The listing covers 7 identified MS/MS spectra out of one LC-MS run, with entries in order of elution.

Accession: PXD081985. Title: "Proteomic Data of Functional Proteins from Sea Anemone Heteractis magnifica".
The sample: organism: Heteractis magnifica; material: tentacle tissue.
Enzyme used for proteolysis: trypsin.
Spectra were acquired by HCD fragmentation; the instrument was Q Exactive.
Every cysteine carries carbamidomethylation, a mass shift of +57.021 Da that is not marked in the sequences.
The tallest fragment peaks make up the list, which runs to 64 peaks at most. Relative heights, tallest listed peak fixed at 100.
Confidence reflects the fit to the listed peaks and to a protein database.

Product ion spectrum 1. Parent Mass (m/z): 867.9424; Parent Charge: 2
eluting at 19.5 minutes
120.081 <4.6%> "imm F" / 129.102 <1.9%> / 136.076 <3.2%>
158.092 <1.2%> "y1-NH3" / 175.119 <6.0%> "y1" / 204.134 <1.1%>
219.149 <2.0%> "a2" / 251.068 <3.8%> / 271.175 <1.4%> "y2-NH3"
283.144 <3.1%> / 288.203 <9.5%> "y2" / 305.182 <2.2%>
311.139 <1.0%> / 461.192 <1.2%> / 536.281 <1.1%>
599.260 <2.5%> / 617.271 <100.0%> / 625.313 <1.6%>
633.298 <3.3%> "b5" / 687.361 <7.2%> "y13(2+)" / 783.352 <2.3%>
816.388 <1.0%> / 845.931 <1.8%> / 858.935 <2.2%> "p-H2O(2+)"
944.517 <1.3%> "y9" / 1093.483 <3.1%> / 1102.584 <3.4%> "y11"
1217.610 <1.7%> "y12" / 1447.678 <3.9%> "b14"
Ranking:
1) VFDRDGTGTVQAAELR (confidence 90%)
PTMs: none
Precursor error: +0.3 ppm
Backbone bonds with an ion: 6 of 15
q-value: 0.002

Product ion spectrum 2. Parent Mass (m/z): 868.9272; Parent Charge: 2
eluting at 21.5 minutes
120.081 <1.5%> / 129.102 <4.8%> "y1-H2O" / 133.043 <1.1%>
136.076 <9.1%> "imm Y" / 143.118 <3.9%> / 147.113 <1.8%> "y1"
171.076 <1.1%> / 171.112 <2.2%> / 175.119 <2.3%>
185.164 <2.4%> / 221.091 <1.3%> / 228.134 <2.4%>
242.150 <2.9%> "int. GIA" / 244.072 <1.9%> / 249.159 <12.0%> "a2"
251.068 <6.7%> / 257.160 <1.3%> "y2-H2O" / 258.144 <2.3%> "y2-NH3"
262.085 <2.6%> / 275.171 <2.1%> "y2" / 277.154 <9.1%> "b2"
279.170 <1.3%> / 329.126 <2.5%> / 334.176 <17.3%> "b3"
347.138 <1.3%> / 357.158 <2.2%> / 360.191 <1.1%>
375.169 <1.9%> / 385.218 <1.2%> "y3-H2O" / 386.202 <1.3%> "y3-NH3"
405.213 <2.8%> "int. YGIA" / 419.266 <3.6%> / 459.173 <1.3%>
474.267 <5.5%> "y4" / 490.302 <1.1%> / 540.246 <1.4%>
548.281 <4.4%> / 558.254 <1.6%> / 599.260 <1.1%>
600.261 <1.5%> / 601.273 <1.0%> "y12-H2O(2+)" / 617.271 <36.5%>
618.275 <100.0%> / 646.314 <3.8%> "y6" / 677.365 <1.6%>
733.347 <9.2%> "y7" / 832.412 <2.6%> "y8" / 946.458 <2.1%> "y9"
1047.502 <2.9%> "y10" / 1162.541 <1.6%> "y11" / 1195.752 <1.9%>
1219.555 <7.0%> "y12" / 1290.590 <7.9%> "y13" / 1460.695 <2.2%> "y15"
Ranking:
1) LYGIAGDTNVSGDAQQK (confidence 99%)
PTMs: none
Precursor error: +1.2 ppm
Backbone bonds with an ion: 13 of 16
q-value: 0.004

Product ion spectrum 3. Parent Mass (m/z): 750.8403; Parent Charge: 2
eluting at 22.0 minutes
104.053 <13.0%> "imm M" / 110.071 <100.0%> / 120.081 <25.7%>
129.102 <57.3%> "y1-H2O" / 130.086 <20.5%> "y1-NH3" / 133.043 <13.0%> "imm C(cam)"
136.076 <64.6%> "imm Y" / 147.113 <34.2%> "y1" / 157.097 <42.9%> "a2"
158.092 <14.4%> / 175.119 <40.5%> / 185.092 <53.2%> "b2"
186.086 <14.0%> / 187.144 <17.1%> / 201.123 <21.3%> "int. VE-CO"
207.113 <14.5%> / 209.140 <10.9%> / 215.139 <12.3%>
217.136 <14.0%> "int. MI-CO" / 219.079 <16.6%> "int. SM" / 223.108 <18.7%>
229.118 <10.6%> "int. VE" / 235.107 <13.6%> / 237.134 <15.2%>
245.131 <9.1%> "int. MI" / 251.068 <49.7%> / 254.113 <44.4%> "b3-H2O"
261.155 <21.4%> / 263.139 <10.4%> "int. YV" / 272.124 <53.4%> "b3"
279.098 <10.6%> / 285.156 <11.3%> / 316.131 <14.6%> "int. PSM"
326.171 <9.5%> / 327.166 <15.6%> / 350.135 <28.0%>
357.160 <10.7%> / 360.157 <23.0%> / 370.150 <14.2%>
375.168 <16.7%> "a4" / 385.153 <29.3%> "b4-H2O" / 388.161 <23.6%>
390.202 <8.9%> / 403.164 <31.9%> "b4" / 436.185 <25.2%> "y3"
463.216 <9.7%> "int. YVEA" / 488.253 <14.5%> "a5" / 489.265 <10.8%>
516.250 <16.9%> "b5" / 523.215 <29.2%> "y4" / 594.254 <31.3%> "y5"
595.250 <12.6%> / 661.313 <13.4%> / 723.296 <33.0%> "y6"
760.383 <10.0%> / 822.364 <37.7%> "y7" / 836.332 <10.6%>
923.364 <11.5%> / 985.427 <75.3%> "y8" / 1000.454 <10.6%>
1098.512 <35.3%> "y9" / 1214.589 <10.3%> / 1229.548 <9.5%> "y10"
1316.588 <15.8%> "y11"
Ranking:
1) SPSMIYVEASCEK (confidence 99%)
PTMs: only the fixed ones
Precursor error: +1.6 ppm
Backbone bonds with an ion: 10 of 12
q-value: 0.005

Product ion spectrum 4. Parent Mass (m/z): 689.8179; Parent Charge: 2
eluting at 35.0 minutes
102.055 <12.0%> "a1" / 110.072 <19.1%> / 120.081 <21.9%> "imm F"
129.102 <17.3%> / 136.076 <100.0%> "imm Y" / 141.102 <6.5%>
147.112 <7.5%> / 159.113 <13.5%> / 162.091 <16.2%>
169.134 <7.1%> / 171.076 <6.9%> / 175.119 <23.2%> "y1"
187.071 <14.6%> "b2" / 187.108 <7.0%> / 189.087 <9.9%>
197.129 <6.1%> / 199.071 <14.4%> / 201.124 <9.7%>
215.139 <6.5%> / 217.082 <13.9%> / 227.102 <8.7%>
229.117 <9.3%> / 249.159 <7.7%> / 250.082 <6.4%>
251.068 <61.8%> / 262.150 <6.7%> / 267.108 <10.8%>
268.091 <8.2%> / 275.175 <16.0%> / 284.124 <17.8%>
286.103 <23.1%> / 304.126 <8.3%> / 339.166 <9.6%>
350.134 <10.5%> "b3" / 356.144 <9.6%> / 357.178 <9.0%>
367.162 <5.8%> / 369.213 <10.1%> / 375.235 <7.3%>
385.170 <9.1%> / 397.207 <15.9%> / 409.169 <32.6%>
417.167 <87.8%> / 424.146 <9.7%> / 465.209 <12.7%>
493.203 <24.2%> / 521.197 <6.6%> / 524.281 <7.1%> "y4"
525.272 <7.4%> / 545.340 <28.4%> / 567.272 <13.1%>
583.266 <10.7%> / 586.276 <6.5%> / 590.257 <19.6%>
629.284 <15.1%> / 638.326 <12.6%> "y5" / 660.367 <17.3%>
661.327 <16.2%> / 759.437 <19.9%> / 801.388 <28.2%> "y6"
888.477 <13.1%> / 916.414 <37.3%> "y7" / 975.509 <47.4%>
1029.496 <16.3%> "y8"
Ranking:
1) EGYLDYNTFTR (confidence 99%)
PTMs: none
Precursor error: +0.8 ppm
Backbone bonds with an ion: 7 of 10
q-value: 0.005

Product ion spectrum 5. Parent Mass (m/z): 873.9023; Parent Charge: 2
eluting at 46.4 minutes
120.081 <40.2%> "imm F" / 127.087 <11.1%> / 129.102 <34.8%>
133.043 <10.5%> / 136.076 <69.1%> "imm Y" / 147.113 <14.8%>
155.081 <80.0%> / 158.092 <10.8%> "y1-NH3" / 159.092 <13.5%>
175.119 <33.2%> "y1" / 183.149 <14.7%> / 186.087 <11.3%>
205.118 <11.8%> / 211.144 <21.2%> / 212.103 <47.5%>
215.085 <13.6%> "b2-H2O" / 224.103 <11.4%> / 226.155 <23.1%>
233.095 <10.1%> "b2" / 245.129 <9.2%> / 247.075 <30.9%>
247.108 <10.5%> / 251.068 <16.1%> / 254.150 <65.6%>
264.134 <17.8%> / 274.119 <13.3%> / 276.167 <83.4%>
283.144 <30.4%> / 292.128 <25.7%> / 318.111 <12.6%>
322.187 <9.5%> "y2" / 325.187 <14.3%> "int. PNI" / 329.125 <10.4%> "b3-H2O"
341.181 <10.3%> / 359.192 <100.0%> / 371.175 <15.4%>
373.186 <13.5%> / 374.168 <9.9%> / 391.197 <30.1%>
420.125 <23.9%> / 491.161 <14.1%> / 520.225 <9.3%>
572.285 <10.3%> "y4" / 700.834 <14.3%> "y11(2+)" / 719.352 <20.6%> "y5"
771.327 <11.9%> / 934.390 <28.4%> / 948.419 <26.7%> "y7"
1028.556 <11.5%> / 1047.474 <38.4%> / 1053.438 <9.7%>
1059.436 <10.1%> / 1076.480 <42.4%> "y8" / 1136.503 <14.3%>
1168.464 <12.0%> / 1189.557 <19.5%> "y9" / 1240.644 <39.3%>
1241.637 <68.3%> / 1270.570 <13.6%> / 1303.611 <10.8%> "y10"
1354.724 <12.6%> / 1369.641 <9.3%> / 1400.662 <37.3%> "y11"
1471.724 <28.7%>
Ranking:
1) MTNPNIQNDFSYFR (confidence 99%)
PTMs: none
Precursor error: +3.9 ppm
Backbone bonds with an ion: 10 of 13
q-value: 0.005

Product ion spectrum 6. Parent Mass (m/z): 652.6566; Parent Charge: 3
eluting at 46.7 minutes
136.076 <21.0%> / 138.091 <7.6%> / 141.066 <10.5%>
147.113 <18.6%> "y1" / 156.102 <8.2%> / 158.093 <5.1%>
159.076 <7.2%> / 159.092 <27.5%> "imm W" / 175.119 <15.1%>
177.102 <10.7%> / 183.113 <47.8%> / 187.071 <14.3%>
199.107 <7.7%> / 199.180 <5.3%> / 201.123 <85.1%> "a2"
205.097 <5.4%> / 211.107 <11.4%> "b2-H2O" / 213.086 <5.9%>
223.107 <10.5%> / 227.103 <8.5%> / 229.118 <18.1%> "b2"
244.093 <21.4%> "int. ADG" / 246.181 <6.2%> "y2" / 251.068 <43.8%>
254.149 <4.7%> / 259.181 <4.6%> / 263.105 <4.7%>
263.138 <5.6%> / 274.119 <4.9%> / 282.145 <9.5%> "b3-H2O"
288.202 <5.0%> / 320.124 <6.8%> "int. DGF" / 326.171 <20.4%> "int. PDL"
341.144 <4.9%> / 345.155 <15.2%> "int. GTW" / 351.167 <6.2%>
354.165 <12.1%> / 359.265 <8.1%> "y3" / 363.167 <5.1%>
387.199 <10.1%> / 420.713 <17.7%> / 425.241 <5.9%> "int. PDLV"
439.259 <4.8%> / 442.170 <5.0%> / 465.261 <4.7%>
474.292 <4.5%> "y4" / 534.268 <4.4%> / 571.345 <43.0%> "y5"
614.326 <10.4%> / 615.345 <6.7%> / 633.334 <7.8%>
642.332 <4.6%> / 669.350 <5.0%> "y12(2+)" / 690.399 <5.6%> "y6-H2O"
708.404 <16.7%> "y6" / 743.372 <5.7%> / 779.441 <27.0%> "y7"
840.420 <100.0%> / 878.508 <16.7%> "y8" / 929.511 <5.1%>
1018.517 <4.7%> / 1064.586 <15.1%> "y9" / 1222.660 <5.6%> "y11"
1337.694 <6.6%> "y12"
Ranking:
1) EVADGFDGTWVAHPDLVK (confidence 99%)
PTMs: none
Precursor error: +2.8 ppm
Backbone bonds with an ion: 12 of 17
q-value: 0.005

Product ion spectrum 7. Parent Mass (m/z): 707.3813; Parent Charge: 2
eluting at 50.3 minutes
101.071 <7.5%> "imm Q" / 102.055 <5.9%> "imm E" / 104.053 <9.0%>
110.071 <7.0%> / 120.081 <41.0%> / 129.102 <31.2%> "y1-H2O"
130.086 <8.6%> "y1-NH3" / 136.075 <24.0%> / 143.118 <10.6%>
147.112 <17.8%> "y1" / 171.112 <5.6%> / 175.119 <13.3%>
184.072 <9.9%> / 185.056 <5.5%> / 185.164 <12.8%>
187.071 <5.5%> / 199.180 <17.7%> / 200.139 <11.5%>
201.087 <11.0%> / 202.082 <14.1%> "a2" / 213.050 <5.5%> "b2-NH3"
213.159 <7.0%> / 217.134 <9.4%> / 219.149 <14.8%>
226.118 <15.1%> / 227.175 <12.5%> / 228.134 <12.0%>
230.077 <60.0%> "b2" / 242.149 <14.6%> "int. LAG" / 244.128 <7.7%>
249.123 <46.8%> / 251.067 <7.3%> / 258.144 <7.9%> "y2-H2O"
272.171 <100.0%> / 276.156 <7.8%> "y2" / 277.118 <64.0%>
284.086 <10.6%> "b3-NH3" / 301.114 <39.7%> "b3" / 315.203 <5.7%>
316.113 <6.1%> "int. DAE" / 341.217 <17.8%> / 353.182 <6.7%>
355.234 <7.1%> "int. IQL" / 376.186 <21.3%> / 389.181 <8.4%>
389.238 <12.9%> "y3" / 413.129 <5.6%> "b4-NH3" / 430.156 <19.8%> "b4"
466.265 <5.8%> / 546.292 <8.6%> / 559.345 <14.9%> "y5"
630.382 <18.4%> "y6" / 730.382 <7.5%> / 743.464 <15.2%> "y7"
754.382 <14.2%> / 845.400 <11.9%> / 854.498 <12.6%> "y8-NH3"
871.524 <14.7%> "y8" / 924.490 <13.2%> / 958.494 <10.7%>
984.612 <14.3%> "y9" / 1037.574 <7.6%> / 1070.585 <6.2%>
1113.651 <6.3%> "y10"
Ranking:
1) NDAEIQLAGLLEK (confidence 99%)
PTMs: none
Precursor error: -2.2 ppm
Backbone bonds with an ion: 10 of 12
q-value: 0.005